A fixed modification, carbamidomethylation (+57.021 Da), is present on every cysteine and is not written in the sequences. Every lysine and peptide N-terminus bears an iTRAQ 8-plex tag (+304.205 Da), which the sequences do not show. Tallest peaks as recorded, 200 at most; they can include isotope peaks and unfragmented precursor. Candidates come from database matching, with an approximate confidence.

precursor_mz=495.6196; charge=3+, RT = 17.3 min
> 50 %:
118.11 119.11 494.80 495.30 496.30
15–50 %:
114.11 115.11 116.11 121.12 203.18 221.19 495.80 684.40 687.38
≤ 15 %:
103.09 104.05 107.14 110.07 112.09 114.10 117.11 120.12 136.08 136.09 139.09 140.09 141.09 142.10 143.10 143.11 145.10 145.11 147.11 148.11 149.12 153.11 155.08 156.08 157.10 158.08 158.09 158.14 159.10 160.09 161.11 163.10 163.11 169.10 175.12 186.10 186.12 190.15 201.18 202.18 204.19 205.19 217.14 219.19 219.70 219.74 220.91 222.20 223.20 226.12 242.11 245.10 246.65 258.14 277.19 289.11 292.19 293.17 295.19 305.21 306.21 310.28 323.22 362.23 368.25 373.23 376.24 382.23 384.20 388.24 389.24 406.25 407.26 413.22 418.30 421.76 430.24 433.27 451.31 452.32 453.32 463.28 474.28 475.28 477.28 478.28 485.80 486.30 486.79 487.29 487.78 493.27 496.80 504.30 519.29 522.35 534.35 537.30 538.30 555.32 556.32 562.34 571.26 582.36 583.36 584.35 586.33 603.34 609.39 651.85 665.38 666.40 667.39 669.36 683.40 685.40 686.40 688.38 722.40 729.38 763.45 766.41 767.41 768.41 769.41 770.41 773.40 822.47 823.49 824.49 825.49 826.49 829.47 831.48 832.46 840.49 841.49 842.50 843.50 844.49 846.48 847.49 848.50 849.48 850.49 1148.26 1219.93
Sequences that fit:
1) AGTSTPGSAK | 0.90
Monoisotopic mass: 1483.8456 Da
Mass error: -5.8 ppm
Bonds covered: 7 of 9
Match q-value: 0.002
Species: Penaeus vannamei
Measured neutral mass: 1483.837 Da
Ions assigned: 114.10: reporter | 114.11: reporter | 115.11: reporter | 116.11: reporter | 117.11: reporter | 118.11: reporter | 119.11: reporter | 120.12: reporter | 121.12: reporter | 373.23: y5-H2O 2+ | 376.24: b1 | 382.23: y5 2+ | 433.27: b2 | 451.31: y1 | 452.32: y1 isotope | 453.32: y1 2nd isotope | 522.35: y2 | 555.32: y9 2+ | 603.34: b4-H2O | 609.39: y3 | 666.40: y4 | 667.39: y4 isotope | 722.40: b5 | 763.45: y5 | 846.48: y6-H2O | 847.49: y6-NH3 | 848.50: y6-NH3 isotope

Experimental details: The sample comes from Penaeus vannamei. Sample conditions: material: hepatopancreas; treatment: white spot syndrome virus infection; time: 12 h post infection. enzyme=trypsin. Source instrument: Q Exactive HF.